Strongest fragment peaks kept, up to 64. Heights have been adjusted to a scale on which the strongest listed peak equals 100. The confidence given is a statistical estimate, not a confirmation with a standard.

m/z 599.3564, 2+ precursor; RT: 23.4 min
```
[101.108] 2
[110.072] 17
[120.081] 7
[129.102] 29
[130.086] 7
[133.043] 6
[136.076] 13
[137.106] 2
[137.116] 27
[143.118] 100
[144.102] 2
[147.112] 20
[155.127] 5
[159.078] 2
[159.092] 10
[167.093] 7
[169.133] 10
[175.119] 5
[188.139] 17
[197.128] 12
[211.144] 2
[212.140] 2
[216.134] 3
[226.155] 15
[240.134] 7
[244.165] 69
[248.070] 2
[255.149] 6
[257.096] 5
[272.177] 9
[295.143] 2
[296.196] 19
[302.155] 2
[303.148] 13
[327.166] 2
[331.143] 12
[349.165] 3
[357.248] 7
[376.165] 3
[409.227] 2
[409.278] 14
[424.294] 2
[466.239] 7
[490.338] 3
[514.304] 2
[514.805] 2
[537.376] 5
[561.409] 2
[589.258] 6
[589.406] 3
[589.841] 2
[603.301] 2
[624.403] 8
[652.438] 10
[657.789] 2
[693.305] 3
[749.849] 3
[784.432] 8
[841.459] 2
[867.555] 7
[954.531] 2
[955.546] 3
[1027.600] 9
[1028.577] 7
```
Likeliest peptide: (cam)-IC(cam)SKPVVLPK - 90%
Modified residues: carbamidomethylation on the N-terminus and carbamidomethylation on C2; Calculated mass: 1196.6951 Da; Explained intensity: 65%; Backbone bonds with an ion: 6 of 9; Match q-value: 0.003; Protein's organism: Homo sapiens
Assignments: 147.112: y1, 244.165: y2, 357.248: y3, 652.438: y6, 1027.600: y9, 514.304: y9++, 331.143: b2, 841.459: b7, 129.102: y1-H2O, 130.086: y1-NH3, 226.155: y2-H2O, 143.118: a1, 303.148: a2, 169.133: internal PV-CO, 188.139: internal SK-CO, 197.128: internal PV, 211.144: internal LP, 216.134: internal SK, 248.070: internal C(cam)S, 296.196: internal PVV, 376.165: internal C(cam)SK, 409.278: internal PVVL, 424.294: internal KPVV, 101.108: imm K, 133.043: imm C(cam), 514.805: y9++ 13C

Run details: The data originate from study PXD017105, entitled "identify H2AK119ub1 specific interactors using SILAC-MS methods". Organism(s): Homo sapiens. Conditions of this sample: strain: HEK293T; material: nuclear extract pull-down; extract: mononucleosome pull-down, in-gel digest; bait: H2AK119ub1 mononucleosome and unmodified H2A mononucleosome mixed. Peptides were produced with trypsin as the protease. The instrument in this experiment was Q Exactive; ions were fragmented by HCD.